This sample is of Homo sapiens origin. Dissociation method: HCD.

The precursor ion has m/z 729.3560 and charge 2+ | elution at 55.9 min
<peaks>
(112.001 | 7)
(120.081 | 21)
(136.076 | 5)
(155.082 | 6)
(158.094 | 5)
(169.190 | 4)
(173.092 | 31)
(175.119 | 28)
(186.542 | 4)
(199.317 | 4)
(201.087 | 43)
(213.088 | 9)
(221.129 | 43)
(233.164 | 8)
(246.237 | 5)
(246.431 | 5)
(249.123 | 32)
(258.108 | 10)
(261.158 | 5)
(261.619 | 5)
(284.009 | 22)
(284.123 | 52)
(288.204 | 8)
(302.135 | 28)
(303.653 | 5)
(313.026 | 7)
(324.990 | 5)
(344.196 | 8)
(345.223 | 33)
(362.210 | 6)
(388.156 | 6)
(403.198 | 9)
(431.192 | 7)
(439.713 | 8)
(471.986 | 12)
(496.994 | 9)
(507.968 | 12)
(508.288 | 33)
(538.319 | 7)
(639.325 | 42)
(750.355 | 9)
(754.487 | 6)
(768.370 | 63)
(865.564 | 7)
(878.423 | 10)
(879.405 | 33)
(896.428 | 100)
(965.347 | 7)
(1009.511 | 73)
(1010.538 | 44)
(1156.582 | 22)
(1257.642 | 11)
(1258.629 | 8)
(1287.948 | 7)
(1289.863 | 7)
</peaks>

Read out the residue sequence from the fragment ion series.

A neutral mass of 1456.697 Da follows from the precursor at m/z 729.3560 with charge 2+.

y series, read from the C-terminus, starting from water plus a proton (19.018):
y1 175.119: +156.101 = R
y2 288.204: +113.085 = L/I
y3 345.223: +57.019 = G
y4 508.288: +163.065 = Y
y5 639.325: +131.037 = M
y6 768.370: +129.045 = E
y7 896.428: +128.058 = Q
y8 1009.511: +113.083 = L/I
y9 1156.582: +147.071 = F
Going from the last y ion to the whole peptide (MH+): 301.12 = perhaps D + W (order unknown)

b ladder, read from the N-terminal end, beginning with a proton (1.007):
b2 201.087: +200.080 = perhaps A + E (order unknown)
b3 302.135: +101.048 = T

So far the sequence reads {200.080}TFLQEMYGLR, with masses in place of the unread parts. Any L could be I.

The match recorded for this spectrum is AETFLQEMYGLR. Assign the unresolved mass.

200.080 Da is AE, whose residues add up to 200.080.
The peptide's calculated mass is 1456.702 Da.

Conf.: 99%
Fragment assignments: 896.428 = y7 | 1009.511 = y8 | 768.370 = y6 | 284.123 = b3-H2O | 221.129 = int TF-CO | 201.087 = b2 | 639.325 = y5 | 508.288 = y4 | 345.223 = y3 | 879.405 = y7-NH3 | 249.123 = int TF | 173.092 = a2 | 175.119 = y1 | 302.135 = b3 | 1156.582 = y9 | 120.081 = Imm-F | 878.423 = y7-H2O | 258.108 = int QE | 750.355 = y6-H2O | 439.713 = y7-H2O 2+ | 233.164 = int FL-CO | 344.196 = int TFL-H2O | 288.204 = y2 | 431.192 = b4-H2O | 362.210 = int TFL | 136.076 = Imm-Y | 261.158 = int FL | 158.094 = y1-NH3